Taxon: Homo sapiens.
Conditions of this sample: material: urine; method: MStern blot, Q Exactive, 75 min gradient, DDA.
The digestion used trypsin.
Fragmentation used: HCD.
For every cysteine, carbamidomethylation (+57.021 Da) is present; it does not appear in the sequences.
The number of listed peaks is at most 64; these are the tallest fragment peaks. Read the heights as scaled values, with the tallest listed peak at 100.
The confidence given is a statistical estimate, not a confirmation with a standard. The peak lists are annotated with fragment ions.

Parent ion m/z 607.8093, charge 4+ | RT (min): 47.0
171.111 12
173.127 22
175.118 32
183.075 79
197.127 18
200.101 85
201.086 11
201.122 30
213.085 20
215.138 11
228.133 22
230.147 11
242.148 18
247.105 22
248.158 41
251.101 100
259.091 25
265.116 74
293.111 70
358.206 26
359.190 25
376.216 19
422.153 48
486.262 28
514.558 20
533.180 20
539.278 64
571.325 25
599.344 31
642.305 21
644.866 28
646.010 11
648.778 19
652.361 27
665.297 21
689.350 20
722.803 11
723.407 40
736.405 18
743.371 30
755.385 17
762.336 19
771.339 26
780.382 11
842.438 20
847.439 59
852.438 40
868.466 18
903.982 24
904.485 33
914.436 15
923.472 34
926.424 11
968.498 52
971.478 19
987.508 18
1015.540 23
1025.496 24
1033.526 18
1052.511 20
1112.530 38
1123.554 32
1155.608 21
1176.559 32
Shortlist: not identified
Observed mass: 2427.208 Da